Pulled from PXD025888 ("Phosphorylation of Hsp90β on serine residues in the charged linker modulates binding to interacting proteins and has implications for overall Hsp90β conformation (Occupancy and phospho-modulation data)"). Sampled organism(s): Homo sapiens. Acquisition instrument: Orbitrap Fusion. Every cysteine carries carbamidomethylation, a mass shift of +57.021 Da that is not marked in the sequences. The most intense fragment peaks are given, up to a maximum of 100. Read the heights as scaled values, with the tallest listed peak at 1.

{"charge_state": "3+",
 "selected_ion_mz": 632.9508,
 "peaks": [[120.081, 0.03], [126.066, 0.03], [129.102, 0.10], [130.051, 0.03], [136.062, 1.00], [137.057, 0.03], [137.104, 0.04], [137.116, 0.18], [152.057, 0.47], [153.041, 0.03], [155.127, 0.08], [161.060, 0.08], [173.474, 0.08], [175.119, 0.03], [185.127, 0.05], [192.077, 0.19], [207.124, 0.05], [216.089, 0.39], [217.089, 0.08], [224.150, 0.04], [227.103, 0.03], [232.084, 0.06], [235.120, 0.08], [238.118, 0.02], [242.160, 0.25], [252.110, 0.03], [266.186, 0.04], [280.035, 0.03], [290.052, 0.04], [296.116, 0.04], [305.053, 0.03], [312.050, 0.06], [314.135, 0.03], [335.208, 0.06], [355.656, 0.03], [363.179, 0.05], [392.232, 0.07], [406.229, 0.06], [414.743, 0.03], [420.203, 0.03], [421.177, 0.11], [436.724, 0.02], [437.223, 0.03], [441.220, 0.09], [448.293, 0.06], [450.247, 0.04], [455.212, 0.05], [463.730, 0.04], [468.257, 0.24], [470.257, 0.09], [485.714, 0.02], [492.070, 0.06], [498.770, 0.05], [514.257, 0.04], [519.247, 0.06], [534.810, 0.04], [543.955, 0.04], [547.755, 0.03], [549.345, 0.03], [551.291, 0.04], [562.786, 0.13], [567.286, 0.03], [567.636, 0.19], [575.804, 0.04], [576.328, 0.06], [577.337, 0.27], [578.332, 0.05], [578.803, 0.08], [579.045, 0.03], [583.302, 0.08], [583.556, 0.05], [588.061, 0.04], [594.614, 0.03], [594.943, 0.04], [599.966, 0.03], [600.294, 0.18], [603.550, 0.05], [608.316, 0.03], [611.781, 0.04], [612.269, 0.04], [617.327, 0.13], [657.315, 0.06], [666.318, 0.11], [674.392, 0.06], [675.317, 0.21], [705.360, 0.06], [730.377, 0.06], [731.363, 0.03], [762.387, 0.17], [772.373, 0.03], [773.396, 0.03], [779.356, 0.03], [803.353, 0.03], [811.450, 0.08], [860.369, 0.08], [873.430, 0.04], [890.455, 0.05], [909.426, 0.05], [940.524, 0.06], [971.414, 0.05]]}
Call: R(+10.01)VS(+79.97)LEPHQGPGT(+79.97)PESK(+8.01) - very strong
Modified residues: a heavy SILAC label on R1, phosphorylation on S3, phosphorylation on T12 and a heavy SILAC label on K16
Precursor mass error: +0.4 ppm
Share of listed intensity explained: 41%
Bond coverage: 9 of 15
Measured neutral mass: 1895.831 Da
Residues the ladder does not order: R1-V2, S3-E5, P10-T12, P13-E14
Fragment annotation:
ion	m/z
y1-H2O	137.116
y1	155.127
y2-H2O	224.150
y2	242.160
b2	266.186
PES internal	314.135
b3-H3PO4	335.208
PHQ internal	363.179
b7-H3PO4²⁺	406.229
PHQG internal	420.203
b4-H3PO4	448.293
y4-H2O	450.247
b7²⁺	455.212
y4	468.257
b8-H3PO4²⁺	470.257
y9-H2O²⁺	485.714
b9-H3PO4²⁺	498.770
y10-H3PO4²⁺	514.257
b8²⁺	519.247
b9²⁺	547.755
y5-H3PO4	551.291
y11-H3PO4²⁺	562.786
b11-H3PO4²⁺	575.804
b5-H3PO4	577.337
b5-H3PO4 iso1	578.332
parent-H3PO4³⁺	600.294
y6-H3PO4	608.316
y11²⁺	611.781
b5-H2O	657.315
b12-H3PO4²⁺	666.318
b6-H3PO4	674.392
b5	675.317
y7-H3PO4	705.360
y8-H3PO4	762.387
b6	772.373
b14-H3PO4²⁺	779.356
y7	803.353
b7-H3PO4	811.450
y8	860.369
y9-H3PO4	890.455
b7	909.426
y9-NH3	971.414